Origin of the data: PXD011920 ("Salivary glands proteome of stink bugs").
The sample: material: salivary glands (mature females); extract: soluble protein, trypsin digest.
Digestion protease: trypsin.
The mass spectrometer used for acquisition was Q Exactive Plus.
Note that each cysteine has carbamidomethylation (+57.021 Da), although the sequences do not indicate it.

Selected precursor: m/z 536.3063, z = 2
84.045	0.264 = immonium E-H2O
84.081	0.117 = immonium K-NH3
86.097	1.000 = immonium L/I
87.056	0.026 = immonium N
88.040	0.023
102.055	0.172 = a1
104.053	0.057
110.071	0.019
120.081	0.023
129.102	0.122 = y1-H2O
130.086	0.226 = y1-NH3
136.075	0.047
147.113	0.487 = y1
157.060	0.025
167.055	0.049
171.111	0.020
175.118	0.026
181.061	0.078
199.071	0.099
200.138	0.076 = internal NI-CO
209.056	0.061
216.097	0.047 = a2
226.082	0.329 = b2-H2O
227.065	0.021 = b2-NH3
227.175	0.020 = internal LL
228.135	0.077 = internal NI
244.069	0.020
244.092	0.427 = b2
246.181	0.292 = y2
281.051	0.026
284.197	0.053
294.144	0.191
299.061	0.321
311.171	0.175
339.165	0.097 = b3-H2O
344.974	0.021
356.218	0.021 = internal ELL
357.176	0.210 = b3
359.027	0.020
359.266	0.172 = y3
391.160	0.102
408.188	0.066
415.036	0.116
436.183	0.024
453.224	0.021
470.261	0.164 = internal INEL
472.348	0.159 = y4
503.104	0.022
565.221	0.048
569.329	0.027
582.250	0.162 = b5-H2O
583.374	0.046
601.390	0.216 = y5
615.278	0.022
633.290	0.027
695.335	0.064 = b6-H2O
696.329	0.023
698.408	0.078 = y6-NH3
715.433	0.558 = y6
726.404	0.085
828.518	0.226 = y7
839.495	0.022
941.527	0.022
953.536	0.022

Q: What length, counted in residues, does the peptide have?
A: Its length is 9 residues.

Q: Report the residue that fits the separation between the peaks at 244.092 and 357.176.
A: Gap: 113.084 | Match: leucine or isoleucine (L/I) | Residue mass: 113.084

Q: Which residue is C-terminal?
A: K (lysine).

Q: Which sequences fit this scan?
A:
1. ENINELLVK (prob. 99%)

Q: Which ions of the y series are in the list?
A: y1, y2, y3, y4, y5, y6 and y7.

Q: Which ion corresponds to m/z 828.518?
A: Peak at m/z 828.518, assigned y7: the last 7 residues (INELLVK), charge 1+.